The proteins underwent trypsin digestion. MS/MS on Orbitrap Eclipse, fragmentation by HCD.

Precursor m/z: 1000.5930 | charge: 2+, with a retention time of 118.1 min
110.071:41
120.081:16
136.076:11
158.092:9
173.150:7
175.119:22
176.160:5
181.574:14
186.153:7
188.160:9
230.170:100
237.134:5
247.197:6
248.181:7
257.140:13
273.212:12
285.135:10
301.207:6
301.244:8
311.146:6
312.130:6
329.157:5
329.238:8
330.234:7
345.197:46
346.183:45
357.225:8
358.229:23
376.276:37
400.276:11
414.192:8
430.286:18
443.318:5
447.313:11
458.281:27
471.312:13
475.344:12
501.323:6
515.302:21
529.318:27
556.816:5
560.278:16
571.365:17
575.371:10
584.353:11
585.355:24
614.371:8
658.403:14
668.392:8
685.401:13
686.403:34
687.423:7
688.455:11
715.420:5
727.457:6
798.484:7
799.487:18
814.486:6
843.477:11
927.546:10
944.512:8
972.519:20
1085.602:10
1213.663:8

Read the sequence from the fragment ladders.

Precursor record: m/z 1000.5930 | charge 2+ | neutral mass 1999.171 Da.

Starting from water plus a proton (19.018), the y series reads from the C-terminus:
y1 376.276: +357.258 = K(+229.16)
y2 447.313: +71.037 = A
y3 575.371: +128.058 = Q
y4 688.455: +113.084 = L/I
What remains between the final y ion and the whole peptide (MH+)? 1311.72 = a gap (residues unknown)

Reading from the N-terminal end, the b series starts at a proton (1.007):
b1 345.197: +344.190 = D with the terminal +229.16
b2 458.281: +113.084 = L/I
b3 571.365: +113.084 = L/I
b4 658.403: +87.038 = S
b5 715.420: +57.017 = G
b6 843.477: +128.057 = Q
b7 972.519: +129.042 = E
b8 1085.602: +113.083 = L/I
b9 1213.663: +128.061 = Q

Across the two ladders, b 1213.663 to the complement of y 688.455: 99.07 = V

Sequence matched: (tmt)-DIISGQELQVLQAK(tmt) (theoretical mass 1999.172 Da). The masses do not tell L from I, so that choice is not read from the ladders.

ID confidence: 0.99
Marked peaks:
230.170	tag ion
345.197	b1
376.276	y1
458.281	b2
972.519	b7
430.286	a2
571.365	b3
658.403	b4
688.455	y4
843.477	b6
447.313	y2
575.371	y3
1085.602	b8
1213.663	b9
687.423	a5
715.420	b5
Probable second peptide in the scan: (tmt)-QLNTIQNAEAVHFFC(cam)NYEESRGNYLVDVDGNR, 4+, precursor 1001.23. Ions: y1 175.119, y3 346.183, b2 471.312, y5 560.278, b3 585.355, b4 686.403, b5 799.487, b6 927.546